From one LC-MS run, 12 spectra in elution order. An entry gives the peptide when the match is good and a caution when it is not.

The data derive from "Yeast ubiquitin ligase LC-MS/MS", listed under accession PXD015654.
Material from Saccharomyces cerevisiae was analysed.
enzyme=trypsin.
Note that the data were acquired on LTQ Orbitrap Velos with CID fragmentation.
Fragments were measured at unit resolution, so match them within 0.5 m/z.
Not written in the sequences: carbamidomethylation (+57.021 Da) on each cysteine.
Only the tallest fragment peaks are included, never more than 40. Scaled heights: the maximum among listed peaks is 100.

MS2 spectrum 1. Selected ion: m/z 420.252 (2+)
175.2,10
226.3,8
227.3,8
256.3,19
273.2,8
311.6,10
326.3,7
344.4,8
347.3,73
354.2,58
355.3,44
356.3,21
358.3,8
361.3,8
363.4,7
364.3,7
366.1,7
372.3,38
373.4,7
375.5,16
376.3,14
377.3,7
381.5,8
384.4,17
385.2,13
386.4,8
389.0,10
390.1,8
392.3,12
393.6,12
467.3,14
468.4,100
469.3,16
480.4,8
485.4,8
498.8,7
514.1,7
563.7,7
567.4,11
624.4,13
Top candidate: AGSGVIVAR[Label:13C(6)15N(4)] [high]
Modified residues: a heavy SILAC label on R9
Share of listed intensity explained: 61%
Fragment matches:
175.2,10 ?
226.3,8 ?
227.3,8 ?
256.3,19 y2
273.2,8 b4
311.6,10 ?
326.3,7 ?
344.4,8 ?
347.3,73 y7-H2O 2+
354.2,58 b5-H2O
355.3,44 y3
356.3,21 ?
358.3,8 ?
361.3,8 ?
363.4,7 ?
364.3,7 ?
366.1,7 ?
372.3,38 b5
373.4,7 b5 isotope
375.5,16 ?
376.3,14 ?
377.3,7 ?
381.5,8 ?
384.4,17 ?
385.2,13 ?
386.4,8 ?
389.0,10 ?
390.1,8 ?
392.3,12 ?
393.6,12 ?
467.3,14 b6-H2O
468.4,100 y4
469.3,16 y4 isotope
480.4,8 ?
485.4,8 b6
498.8,7 ?
514.1,7 ?
563.7,7 ?
567.4,11 y5
624.4,13 y6

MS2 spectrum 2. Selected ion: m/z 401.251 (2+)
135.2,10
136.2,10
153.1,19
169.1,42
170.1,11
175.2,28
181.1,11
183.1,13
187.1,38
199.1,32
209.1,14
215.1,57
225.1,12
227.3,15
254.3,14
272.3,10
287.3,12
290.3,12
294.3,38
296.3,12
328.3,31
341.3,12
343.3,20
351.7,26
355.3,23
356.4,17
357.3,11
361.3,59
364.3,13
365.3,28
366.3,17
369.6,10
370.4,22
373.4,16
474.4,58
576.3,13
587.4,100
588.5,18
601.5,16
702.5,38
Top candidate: VDLLAHK[Label:13C(6)] [high]
Modified residues: a heavy SILAC label on K7
Share of listed intensity explained: 52%
Fragment matches:
135.2,10 y1-H2O
136.2,10 y1-NH3
153.1,19 y1
169.1,42 ?
170.1,11 ?
175.2,28 ?
181.1,11 ?
183.1,13 ?
187.1,38 a2
199.1,32 ?
209.1,14 ?
215.1,57 b2
225.1,12 ?
227.3,15 ?
254.3,14 ?
272.3,10 y2-H2O
287.3,12 ?
290.3,12 y2
294.3,38 y5 2+
296.3,12 ?
328.3,31 b3
341.3,12 ?
343.3,20 ?
351.7,26 ?
355.3,23 ?
356.4,17 ?
357.3,11 ?
361.3,59 y3
364.3,13 ?
365.3,28 ?
366.3,17 ?
369.6,10 ?
370.4,22 ?
373.4,16 ?
474.4,58 y4
576.3,13 ?
587.4,100 y5
588.5,18 y5 isotope
601.5,16 ?
702.5,38 y6

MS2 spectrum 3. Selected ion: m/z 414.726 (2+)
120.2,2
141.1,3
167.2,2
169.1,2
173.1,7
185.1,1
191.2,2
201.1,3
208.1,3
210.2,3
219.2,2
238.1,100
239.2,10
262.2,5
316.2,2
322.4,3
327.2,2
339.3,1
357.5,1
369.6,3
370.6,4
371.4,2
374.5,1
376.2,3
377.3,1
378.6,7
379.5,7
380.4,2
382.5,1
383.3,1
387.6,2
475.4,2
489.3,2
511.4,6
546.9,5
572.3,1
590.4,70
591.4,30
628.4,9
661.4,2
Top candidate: SLDLNTR[Label:13C(6)15N(4)] [low]
Fragment matches:
120.2,2 ?
141.1,3 ?
167.2,2 y1-H2O
169.1,2 ?
173.1,7 a2
185.1,1 ?
191.2,2 ?
201.1,3 b2
208.1,3 ?
210.2,3 ?
219.2,2 ?
238.1,100 ?
239.2,10 ?
262.2,5 ?
316.2,2 ?
322.4,3 ?
327.2,2 ?
339.3,1 ?
357.5,1 ?
369.6,3 ?
370.6,4 ?
371.4,2 ?
374.5,1 ?
376.2,3 ?
377.3,1 ?
378.6,7 ?
379.5,7 ?
380.4,2 ?
382.5,1 ?
383.3,1 ?
387.6,2 ?
475.4,2 ?
489.3,2 ?
511.4,6 ?
546.9,5 ?
572.3,1 ?
590.4,70 ?
591.4,30 ?
628.4,9 y5
661.4,2 ?

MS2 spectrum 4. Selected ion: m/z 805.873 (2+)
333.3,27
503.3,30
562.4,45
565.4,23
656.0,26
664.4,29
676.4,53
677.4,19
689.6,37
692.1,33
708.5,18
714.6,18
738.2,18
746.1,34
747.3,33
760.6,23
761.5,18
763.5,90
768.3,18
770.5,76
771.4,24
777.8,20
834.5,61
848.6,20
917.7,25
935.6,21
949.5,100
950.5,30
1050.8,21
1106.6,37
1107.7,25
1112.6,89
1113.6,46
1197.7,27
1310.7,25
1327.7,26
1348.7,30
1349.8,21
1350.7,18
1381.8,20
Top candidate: GLISQYDASNNN[Deamidated]SAR [low] / GLISQYDASNN[Deamidated]NSAR [very low] / GLISQYDASN[Deamidated]NNSAR [very low]
Fragment matches (top candidate):
333.3,27 y3
503.3,30 ?
562.4,45 y5
565.4,23 ?
656.0,26 ?
664.4,29 y12 2+
676.4,53 y6
677.4,19 y6 isotope
689.6,37 ?
692.1,33 ?
708.5,18 ?
714.6,18 ?
738.2,18 ?
746.1,34 ?
747.3,33 ?
760.6,23 b7-NH3
761.5,18 ?
763.5,90 y7
768.3,18 ?
770.5,76 ?
771.4,24 ?
777.8,20 y14 2+
834.5,61 y8
848.6,20 b8
917.7,25 b9-H2O
935.6,21 b9
949.5,100 y9
950.5,30 y9 isotope
1050.8,21 ?
1106.6,37 ?
1107.7,25 ?
1112.6,89 y10
1113.6,46 y10 isotope
1197.7,27 ?
1310.7,25 y12-NH3
1327.7,26 y12
1348.7,30 b13-NH3
1349.8,21 b13-NH3 isotope
1350.7,18 ?
1381.8,20 ?

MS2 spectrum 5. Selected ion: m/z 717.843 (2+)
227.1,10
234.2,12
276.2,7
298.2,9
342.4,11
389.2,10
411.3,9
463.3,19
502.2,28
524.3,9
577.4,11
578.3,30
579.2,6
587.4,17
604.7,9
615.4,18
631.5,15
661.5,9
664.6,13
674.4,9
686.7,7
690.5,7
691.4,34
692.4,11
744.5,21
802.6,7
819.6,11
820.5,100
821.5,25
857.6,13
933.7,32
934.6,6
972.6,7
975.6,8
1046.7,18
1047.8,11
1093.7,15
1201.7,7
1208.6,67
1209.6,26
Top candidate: IIDCIELDNN[Deamidated]SK [medium] / IIDCIELDN[Deamidated]NSK [very low]
Fragment matches (top candidate):
227.1,10 b2
234.2,12 y2
276.2,7 ?
298.2,9 ?
342.4,11 b3
389.2,10 ?
411.3,9 ?
463.3,19 y4
502.2,28 b4
524.3,9 ?
577.4,11 ?
578.3,30 y5
579.2,6 y5 isotope
587.4,17 a5
604.7,9 y10 2+
615.4,18 b5
631.5,15 ?
661.5,9 y11 2+
664.6,13 ?
674.4,9 y6-NH3
686.7,7 ?
690.5,7 ?
691.4,34 y6
692.4,11 y6 isotope
744.5,21 b6
802.6,7 y7-H2O
819.6,11 ?
820.5,100 y7
821.5,25 y7 isotope
857.6,13 b7
933.7,32 y8
934.6,6 y8 isotope
972.6,7 b8
975.6,8 ?
1046.7,18 ?
1047.8,11 ?
1093.7,15 y9
1201.7,7 b10
1208.6,67 y10
1209.6,26 y10 isotope

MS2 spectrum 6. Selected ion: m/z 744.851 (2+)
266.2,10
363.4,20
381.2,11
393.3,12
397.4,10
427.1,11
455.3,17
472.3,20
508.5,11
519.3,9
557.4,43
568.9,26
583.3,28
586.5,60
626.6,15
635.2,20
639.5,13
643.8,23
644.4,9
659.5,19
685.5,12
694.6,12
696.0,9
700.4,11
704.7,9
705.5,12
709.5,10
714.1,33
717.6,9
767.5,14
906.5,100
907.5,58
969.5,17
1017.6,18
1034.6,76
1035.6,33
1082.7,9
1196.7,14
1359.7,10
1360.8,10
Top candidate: TTDHQYWCVLR[Label:13C(6)15N(4)] [high]
Modified residues: a heavy SILAC label on R11
Share of listed intensity explained: 54%
Fragment matches:
266.2,10 ?
363.4,20 ?
381.2,11 ?
393.3,12 ?
397.4,10 y3
427.1,11 ?
455.3,17 b4
472.3,20 ?
508.5,11 ?
519.3,9 ?
557.4,43 y4
568.9,26 ?
583.3,28 b5
586.5,60 y8 2+
626.6,15 ?
635.2,20 ?
639.5,13 ?
643.8,23 ?
644.4,9 ?
659.5,19 ?
685.5,12 y10-H2O 2+
694.6,12 y10 2+
696.0,9 ?
700.4,11 ?
704.7,9 ?
705.5,12 ?
709.5,10 ?
714.1,33 ?
717.6,9 ?
767.5,14 ?
906.5,100 y6
907.5,58 y6 isotope
969.5,17 ?
1017.6,18 y7-NH3
1034.6,76 y7
1035.6,33 y7 isotope
1082.7,9 ?
1196.7,14 ?
1359.7,10 ?
1360.8,10 ?

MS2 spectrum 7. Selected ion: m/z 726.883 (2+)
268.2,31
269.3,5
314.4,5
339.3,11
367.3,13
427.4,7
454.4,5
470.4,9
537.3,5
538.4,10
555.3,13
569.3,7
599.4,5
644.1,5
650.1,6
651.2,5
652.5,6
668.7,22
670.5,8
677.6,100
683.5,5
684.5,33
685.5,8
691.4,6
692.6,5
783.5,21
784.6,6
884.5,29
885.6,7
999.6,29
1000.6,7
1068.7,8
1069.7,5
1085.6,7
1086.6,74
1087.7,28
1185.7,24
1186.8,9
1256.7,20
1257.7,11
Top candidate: VPAVSDTVEQLER[Label:13C(6)15N(4)] [high]
Modified residues: a heavy SILAC label on R13
Share of listed intensity explained: 89%
Fragment matches:
268.2,31 b3
269.3,5 ?
314.4,5 y2
339.3,11 a4
367.3,13 b4
427.4,7 y3
454.4,5 b5
470.4,9 ?
537.3,5 y4-H2O
538.4,10 y4-NH3
555.3,13 y4
569.3,7 b6
599.4,5 ?
644.1,5 ?
650.1,6 ?
651.2,5 ?
652.5,6 b7-H2O
668.7,22 y12-H2O 2+
670.5,8 b7
677.6,100 y12 2+
683.5,5 ?
684.5,33 y5
685.5,8 y5 isotope
691.4,6 ?
692.6,5 ?
783.5,21 y6
784.6,6 y6 isotope
884.5,29 y7
885.6,7 y7 isotope
999.6,29 y8
1000.6,7 y8 isotope
1068.7,8 ?
1069.7,5 ?
1085.6,7 ?
1086.6,74 y9
1087.7,28 y9 isotope
1185.7,24 y10
1186.8,9 y10 isotope
1256.7,20 y11
1257.7,11 y11 isotope

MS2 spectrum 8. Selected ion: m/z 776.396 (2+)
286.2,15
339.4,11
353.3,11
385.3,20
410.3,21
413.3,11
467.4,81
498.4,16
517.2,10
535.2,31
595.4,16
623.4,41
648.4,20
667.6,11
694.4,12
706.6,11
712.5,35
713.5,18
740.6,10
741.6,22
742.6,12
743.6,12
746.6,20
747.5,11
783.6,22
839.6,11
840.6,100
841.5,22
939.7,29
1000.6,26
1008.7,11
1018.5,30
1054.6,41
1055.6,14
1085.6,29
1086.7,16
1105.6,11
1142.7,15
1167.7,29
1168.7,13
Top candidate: GDLVLDVGCGVGGPAR[Label:13C(6)15N(4)] [high]
Modified residues: a heavy SILAC label on R16
Share of listed intensity explained: 70%
Fragment matches:
286.2,15 b3
339.4,11 ?
353.3,11 y3
385.3,20 b4
410.3,21 y4
413.3,11 ?
467.4,81 y5
498.4,16 b5
517.2,10 ?
535.2,31 ?
595.4,16 b6-H2O
623.4,41 y7
648.4,20 ?
667.6,11 ?
694.4,12 ?
706.6,11 ?
712.5,35 b7
713.5,18 b7 isotope
740.6,10 ?
741.6,22 a8
742.6,12 ?
743.6,12 ?
746.6,20 ?
747.5,11 ?
783.6,22 y8
839.6,11 ?
840.6,100 y9
841.5,22 y9 isotope
939.7,29 y10
1000.6,26 ?
1008.7,11 ?
1018.5,30 ?
1054.6,41 y11
1055.6,14 y11 isotope
1085.6,29 b11
1086.7,16 b11 isotope
1105.6,11 ?
1142.7,15 b12
1167.7,29 y12
1168.7,13 y12 isotope

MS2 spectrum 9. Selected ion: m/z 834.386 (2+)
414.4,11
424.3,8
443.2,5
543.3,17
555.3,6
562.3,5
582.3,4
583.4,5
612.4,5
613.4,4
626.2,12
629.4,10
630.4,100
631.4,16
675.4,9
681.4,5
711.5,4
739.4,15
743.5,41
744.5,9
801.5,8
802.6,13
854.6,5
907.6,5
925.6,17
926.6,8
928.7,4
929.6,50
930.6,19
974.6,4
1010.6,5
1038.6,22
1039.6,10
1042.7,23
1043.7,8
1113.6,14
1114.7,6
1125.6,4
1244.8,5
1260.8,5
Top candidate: M[Oxidation]FEMALDAISEQTR[Label:13C(6)15N(4)] [medium] / MFEM[Oxidation]ALDAISEQTR[Label:13C(6)15N(4)] [very low]
Fragment matches (top candidate):
414.4,11 y3
424.3,8 b3
443.2,5 ?
543.3,17 y4
555.3,6 b4
562.3,5 ?
582.3,4 ?
583.4,5 ?
612.4,5 y5-H2O
613.4,4 ?
626.2,12 b5
629.4,10 ?
630.4,100 y5
631.4,16 y5 isotope
675.4,9 ?
681.4,5 ?
711.5,4 a6
739.4,15 b6
743.5,41 y6
744.5,9 y6 isotope
801.5,8 ?
802.6,13 ?
854.6,5 b7
907.6,5 b8-H2O
925.6,17 b8
926.6,8 b8 isotope
928.7,4 ?
929.6,50 y8
930.6,19 y8 isotope
974.6,4 ?
1010.6,5 a9
1038.6,22 b9
1039.6,10 b9 isotope
1042.7,23 y9
1043.7,8 y9 isotope
1113.6,14 y10
1114.7,6 y10 isotope
1125.6,4 b10
1244.8,5 y11
1260.8,5 ?

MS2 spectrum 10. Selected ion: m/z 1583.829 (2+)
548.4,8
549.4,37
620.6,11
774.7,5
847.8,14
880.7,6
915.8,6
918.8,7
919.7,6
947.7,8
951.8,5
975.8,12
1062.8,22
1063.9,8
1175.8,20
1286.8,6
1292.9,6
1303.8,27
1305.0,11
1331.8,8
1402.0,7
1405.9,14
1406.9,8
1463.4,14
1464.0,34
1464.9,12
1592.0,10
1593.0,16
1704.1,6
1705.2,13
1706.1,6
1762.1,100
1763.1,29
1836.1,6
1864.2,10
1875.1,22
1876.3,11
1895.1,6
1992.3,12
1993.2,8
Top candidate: GVQLLSSYVTDELGIQCGALSGANLAPEVAK[Label:13C(6)] [fairly high]
Modified residues: a heavy SILAC label on K31
Share of listed intensity explained: 85%
Fragment matches:
548.4,8 ?
549.4,37 y5
620.6,11 y6
774.7,5 ?
847.8,14 y8
880.7,6 ?
915.8,6 ?
918.8,7 y9
919.7,6 ?
947.7,8 b9
951.8,5 ?
975.8,12 y10
1062.8,22 y11
1063.9,8 y11 isotope
1175.8,20 y12
1286.8,6 y14-NH3
1292.9,6 b12
1303.8,27 y14
1305.0,11 y14 isotope
1331.8,8 ?
1402.0,7 ?
1405.9,14 b13
1406.9,8 b13 isotope
1463.4,14 ?
1464.0,34 y15
1464.9,12 y15 isotope
1592.0,10 y16
1593.0,16 ?
1704.1,6 b16
1705.2,13 y17
1706.1,6 y17 isotope
1762.1,100 y18
1763.1,29 y18 isotope
1836.1,6 a17
1864.2,10 b17
1875.1,22 y19
1876.3,11 y19 isotope
1895.1,6 ?
1992.3,12 b19
1993.2,8 b19 isotope

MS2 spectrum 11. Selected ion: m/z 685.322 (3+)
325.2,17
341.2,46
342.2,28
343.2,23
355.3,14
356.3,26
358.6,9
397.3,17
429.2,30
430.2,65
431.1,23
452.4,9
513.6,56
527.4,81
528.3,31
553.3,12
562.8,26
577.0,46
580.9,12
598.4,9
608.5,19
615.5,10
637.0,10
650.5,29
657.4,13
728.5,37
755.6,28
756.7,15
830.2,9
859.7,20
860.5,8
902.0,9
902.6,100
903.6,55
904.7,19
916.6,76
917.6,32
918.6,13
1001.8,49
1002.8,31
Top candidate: R[Label:13C(6)15N(4)]DDMEAMGHVFFYFLR[Label:13C(6)15N(4)] [high]
Modified residues: a heavy SILAC label on R1 and a heavy SILAC label on R16
Share of listed intensity explained: 55%
Fragment matches:
325.2,17 ?
341.2,46 ?
342.2,28 ?
343.2,23 ?
355.3,14 ?
356.3,26 ?
358.6,9 ?
397.3,17 b3
429.2,30 ?
430.2,65 ?
431.1,23 ?
452.4,9 ?
513.6,56 ?
527.4,81 b9 2+
528.3,31 ?
553.3,12 ?
562.8,26 ?
577.0,46 b10 2+
580.9,12 ?
598.4,9 y9 2+
608.5,19 y4
615.5,10 ?
637.0,10 ?
650.5,29 b11 2+
657.4,13 b5
728.5,37 b6
755.6,28 y5
756.7,15 y5 isotope
830.2,9 ?
859.7,20 ?
860.5,8 ?
902.0,9 ?
902.6,100 y6
903.6,55 y6 isotope
904.7,19 ?
916.6,76 b8
917.6,32 b8 isotope
918.6,13 ?
1001.8,49 y7
1002.8,31 y7 isotope

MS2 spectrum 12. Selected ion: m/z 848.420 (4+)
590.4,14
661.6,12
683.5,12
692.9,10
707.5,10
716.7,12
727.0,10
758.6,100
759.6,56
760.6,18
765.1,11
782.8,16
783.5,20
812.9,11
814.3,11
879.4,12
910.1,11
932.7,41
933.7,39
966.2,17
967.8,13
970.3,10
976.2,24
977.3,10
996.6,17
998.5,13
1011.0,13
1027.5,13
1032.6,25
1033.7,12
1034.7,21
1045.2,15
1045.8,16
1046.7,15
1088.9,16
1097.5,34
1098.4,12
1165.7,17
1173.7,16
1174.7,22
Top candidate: not identified